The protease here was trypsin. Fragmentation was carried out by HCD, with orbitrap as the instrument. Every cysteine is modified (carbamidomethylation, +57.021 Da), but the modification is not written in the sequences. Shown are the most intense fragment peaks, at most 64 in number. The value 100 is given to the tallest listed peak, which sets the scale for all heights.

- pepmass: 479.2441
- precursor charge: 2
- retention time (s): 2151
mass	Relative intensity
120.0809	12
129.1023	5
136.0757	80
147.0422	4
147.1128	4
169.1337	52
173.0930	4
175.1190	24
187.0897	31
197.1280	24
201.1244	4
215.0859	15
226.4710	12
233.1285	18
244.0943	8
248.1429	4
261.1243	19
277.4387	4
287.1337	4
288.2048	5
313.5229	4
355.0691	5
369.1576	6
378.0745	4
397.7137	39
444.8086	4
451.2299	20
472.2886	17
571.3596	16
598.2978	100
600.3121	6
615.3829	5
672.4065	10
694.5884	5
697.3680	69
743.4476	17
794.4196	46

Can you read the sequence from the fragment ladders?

For the precursor at m/z 479.2441 in charge state 2+, the neutral mass is 956.474 Da.

y ladder, read from the C-terminal end, beginning with water plus a proton (19.018):
y1 175.1190: +156.1012 = R
y3 451.2299: +276.1109 = tentatively E + F, order unknown
y4 598.2978: +147.0679 = F
y5 697.3680: +99.0702 = V
y6 794.4196: +97.0516 = P
Last y ion to whole peptide (MH+): 163.06 = Y

Partial sequence: YPVF[276.1109]R.

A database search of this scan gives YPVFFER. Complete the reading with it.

- FE: calculated 276.111, observed 276.1109
The whole peptide comes to 956.476 Da, against 956.474 measured.

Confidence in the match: 98%
Marked peaks: y1 +R at 175.1190, y3 +FE at 451.2299, y4 +F at 598.2978, y5 +V at 697.3680, y6 +P at 794.4196, y6++ at 397.7137, b2 +YP at 261.1243, y2-NH3 at 287.1337, a2 at 233.1285, int. PV-CO at 169.1337, int. PV at 197.1280, imm. F at 120.0809, imm. Y at 136.0757